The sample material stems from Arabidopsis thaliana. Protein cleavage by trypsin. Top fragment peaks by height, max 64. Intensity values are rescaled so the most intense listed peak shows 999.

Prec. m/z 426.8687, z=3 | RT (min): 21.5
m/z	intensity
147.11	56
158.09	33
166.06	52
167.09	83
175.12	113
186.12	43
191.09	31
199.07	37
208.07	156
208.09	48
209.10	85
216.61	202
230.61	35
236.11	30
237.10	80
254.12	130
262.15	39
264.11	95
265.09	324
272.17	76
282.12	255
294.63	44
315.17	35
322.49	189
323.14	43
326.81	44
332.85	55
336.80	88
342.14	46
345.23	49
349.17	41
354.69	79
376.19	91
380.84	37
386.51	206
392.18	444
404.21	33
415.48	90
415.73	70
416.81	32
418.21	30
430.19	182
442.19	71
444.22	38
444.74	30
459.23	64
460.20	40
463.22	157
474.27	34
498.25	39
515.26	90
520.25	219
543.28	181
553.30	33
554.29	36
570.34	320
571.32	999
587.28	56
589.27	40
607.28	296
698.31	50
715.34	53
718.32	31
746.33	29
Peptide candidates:
  (cam)-KEDIESGSNSR, 65%
  K(cam)EDIESGSNSR, 20%
Precursor neutral mass: 1277.584 Da
Matched peaks (first sequence): y1-NH3+ = 158.09, y1+ = 175.12, b1+ = 186.12, y2+ = 262.15, b2+ = 315.17, y3+ = 376.19, b3+ = 430.19, y4+ = 463.22, y5+ = 520.25, b4+ = 543.28, y6-H2O+ = 589.27, y6+ = 607.28